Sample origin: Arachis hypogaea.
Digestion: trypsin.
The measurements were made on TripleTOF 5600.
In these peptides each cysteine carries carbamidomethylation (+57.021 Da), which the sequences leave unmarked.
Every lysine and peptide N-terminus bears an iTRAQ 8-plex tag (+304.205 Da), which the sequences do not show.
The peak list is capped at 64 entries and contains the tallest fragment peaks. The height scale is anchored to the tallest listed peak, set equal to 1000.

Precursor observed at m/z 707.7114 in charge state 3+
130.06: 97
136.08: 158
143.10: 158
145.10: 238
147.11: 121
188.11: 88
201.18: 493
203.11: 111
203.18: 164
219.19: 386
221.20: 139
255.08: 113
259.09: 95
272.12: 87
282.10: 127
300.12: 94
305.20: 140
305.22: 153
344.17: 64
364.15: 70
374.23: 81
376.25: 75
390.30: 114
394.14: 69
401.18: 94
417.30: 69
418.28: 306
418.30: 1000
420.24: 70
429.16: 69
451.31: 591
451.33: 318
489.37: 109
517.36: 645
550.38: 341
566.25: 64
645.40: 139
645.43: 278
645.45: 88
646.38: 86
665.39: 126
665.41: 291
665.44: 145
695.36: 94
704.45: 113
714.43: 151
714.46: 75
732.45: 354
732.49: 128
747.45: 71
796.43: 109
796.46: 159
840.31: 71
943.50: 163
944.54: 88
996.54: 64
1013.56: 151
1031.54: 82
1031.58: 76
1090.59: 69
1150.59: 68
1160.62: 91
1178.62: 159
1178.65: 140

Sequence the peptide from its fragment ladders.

The neutral mass of the precursor (m/z 707.7114, 3+) is 2120.112 Da.

y series, C-terminal residue first, counted from water plus a proton (19.018):
y2 550.38: +531.36 = tentatively K(+304.21) + V, order unknown
y3 665.41: +115.03 = D
y4 796.46: +131.05 = M
y6 1090.59: +294.13 = possibly F + F
The whole peptide (MH+) lies 1030.53 above the last y ion, matching a stretch that the mass alone does not identify

b series, read from the N-terminus, starting from a proton (1.007):
b1 418.30: +417.29 = L/I with the terminal +304.21
b2 517.36: +99.06 = V
b3 645.43: +128.07 = Q
b4 732.45: +87.02 = S
b6 944.54: +212.09 = tentatively D + P, order unknown
b7 1031.58: +87.04 = S

So far the sequence reads LVQS[gap 212.09]S[gap 294.13]MD[gap 531.36], with masses in place of the unread parts. L stands for leucine or isoleucine, which have the same mass.

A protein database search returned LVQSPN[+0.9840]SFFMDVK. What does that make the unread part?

- PN[+0.9840]: calculated 212.080, observed 212.09
- FF: calculated 294.137, observed 294.13
- VK[+304.2054]: calculated 531.369, observed 531.36
The peptide's calculated mass is 2120.144 Da.

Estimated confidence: 95%
Assignments:
418.30	b1
517.36	b2
732.45	b4
550.38	y2
665.41	y3
645.43	b3
943.50	y5
796.46	y4
1178.62	b8
1013.56	b7-18
390.30	a1
489.37	a2
695.36	y9(2+)
1160.62	b8-18
944.54	b6
1031.58	b7
1090.59	y6
394.14	FMD internal